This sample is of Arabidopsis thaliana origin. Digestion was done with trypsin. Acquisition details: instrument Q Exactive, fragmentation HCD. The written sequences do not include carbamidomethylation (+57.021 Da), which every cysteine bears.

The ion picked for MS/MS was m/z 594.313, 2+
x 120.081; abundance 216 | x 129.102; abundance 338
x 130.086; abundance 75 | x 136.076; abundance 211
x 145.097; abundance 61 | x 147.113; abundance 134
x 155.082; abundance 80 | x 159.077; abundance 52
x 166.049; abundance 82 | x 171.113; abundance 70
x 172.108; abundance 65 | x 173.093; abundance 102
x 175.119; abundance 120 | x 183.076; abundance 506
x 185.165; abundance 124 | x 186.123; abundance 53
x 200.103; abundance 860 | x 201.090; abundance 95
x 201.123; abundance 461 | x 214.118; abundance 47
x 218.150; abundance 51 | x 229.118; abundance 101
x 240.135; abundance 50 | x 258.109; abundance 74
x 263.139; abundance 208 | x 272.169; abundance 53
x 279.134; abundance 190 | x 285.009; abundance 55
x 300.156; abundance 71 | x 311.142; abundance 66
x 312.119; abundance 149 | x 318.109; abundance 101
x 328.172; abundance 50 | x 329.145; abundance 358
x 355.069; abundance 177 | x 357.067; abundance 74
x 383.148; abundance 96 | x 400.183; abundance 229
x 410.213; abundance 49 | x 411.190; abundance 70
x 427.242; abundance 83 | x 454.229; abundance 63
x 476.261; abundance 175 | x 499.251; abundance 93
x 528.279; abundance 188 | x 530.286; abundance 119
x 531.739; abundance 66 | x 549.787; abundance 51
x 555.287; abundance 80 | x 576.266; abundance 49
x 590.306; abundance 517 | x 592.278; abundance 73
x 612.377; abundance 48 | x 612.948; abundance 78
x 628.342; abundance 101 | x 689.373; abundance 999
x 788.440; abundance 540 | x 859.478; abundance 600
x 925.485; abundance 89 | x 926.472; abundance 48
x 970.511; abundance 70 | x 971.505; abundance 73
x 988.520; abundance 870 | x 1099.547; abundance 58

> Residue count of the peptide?
It has 11 residues.

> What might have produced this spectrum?
AQEAVVNGRPF [confident]

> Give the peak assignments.
689.373 → y6
988.520 → y9
200.103 → b2
859.478 → y8
788.440 → y7
590.306 → y5
183.076 → b2-NH3
329.145 → b3
400.183 → b4
120.081 → F immonium
263.139 → y2
476.261 → y4
312.119 → b3-NH3
499.251 → b5
925.485 → b9
427.242 → VNGR internal
258.109 → QE internal
300.156 → EAV internal
171.113 → AV internal
970.511 → y9-H2O
172.108 → a2
1099.547 → y10-NH3
186.123 → VN-CO internal
549.787 → y10-H2O++
328.172 → NGR internal
214.118 → VN internal

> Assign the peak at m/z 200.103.
The identity of the m/z 200.103 peak is b2: the first 2 residues (AQ), charge 1+.

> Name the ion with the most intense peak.
m/z 689.373 is due to y6, that is, the last 6 residues (VNGRPF), charge 1+.

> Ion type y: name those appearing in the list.
y2, y4, y5, y6, y7, y8 and y9.